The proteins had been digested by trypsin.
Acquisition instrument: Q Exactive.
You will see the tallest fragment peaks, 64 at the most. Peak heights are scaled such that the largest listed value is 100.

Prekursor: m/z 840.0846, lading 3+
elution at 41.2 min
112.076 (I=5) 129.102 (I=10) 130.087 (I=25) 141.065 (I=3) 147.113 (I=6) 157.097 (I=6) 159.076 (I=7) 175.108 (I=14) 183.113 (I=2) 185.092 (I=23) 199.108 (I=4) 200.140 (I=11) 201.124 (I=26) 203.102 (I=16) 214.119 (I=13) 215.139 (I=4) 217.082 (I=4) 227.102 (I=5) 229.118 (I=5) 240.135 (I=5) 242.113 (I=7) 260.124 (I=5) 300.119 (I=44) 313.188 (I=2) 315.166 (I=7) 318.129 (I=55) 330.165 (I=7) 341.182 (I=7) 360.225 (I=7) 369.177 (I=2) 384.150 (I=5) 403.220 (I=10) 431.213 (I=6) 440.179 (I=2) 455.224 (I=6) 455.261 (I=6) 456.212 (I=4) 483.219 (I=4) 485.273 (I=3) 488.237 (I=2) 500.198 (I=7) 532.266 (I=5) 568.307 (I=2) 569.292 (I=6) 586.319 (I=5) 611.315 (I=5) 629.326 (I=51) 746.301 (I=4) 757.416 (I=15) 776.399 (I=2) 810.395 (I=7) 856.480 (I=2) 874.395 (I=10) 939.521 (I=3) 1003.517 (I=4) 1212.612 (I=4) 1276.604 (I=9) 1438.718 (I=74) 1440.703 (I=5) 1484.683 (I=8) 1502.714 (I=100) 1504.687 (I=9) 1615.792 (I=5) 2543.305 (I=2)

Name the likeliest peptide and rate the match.
TTDITGTVNLPEGTDM[+15.9949]VKPGDNVK
P(correct): 99%

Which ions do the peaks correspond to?
129.10  y1-H2O
130.09  y1-NH3
141.07  internal-TG-H2O
147.11  y1
159.08  internal-TG
175.11  a2
183.11  internal-TV-H2O
185.09  b2-H2O
199.11  internal-PE-CO
201.12  internal-TV
203.10  b2
214.12  internal-VN
215.14  internal-IT
217.08  internal-TD
227.10  internal-PE
229.12  internal-DI
242.11  internal-TGT-H2O
260.12  internal-TGT
300.12  b3-H2O
315.17  y6^2
318.13  b3
330.17  internal-TDI
360.23  y3
384.15  internal-PGDN
403.22  a4
431.21  b4
483.22  internal-PGDNV
500.20  internal-PEGTD
532.27  b5
611.32  y6-H2O
629.33  y6
757.42  y7
856.48  y8
939.52  y9-CH4SO
1003.52  y9
1276.60  y12
1438.72  y14-CH4SO
1502.71  y14
1615.79  y15

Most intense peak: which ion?
m/z 1502.714, ion y14, the last 14 residues (PEGTDMVKPGDNVK), charge 1+.

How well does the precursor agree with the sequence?
The theoretical value, m/z 840.0829, yields a relative error of +2.0 ppm.

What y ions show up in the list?
y1, y3, y6, y7, y8, y9, y12, y14 and y15.